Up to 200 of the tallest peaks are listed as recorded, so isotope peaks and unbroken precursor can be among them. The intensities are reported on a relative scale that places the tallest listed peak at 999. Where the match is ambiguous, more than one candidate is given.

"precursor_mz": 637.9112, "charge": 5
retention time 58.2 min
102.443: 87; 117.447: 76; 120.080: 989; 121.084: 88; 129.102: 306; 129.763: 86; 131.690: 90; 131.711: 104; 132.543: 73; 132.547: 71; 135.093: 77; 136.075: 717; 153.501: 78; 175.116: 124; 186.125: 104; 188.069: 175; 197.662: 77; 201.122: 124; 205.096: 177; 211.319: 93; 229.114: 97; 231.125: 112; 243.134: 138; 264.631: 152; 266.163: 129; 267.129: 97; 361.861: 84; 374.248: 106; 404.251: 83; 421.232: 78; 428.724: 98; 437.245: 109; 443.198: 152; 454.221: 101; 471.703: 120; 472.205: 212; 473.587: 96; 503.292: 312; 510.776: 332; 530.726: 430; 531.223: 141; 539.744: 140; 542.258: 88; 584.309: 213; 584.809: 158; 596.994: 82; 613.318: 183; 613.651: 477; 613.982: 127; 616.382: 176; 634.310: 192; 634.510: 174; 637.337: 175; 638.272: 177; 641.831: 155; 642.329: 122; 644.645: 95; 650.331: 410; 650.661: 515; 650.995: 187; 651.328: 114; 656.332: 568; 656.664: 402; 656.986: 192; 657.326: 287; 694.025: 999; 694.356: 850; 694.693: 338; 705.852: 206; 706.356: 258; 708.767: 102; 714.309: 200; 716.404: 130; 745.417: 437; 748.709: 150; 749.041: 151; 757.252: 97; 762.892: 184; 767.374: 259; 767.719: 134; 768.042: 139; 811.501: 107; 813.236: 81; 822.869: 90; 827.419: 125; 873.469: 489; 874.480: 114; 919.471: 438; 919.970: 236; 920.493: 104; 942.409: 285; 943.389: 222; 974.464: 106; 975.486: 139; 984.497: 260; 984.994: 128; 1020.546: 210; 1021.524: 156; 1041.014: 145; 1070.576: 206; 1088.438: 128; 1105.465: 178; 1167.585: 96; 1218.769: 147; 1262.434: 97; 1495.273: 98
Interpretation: KHFDADGNGYIEGKELEN[Deamidated]FFQELEKAR (prob. 0.75); alternatively KHFDADGNGYIEGKELENFFQELEKAR isolated at M+1 (prob. 0.25)
The extra dalton could be deamidation or an isotope peak.
Source protein: Calretinin (CALB2, P22676)
Protein positions: 26-52
Assignments, taking the likeliest candidate: 120.080 F immonium, 121.084 F immonium isotope, 136.075 Y immonium, 175.116 y1, 186.125 internal-GK, 243.134 internal-IE, 264.631 b4++, 266.163 b2, 374.248 y3, 428.724 y7-NH3++, 437.245 y7++, 443.198 b8++, 471.703 b9++, 503.292 y4, 510.776 y8++, 584.309 y9++, 584.809 y9++ isotope, 613.651 y15+++, 613.982 y15+++ isotope, 616.382 y5, 634.310 precursor-H2O^5, 634.510 precursor-NH3^5, 641.831 y10++, 642.329 y10++ isotope, 706.356 y11++, 714.309 b6, 745.417 y6, 748.709 y18+++, 749.041 y18+++ isotope, 762.892 y12++, 767.719 y19+++, 822.869 b15-NH3++, 827.419 y13++, 873.469 y7, 942.409 b9, 975.486 y16-H2O++, 984.497 y16++, 984.994 y16++ isotope, 1020.546 y8, 1041.014 y17++, 1088.438 b10-NH3, 1105.465 b10

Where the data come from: Sampled organism(s): Homo sapiens. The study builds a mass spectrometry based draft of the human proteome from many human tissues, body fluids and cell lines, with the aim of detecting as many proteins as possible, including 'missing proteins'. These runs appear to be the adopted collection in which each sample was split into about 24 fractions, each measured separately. Fragmentation method: HCD.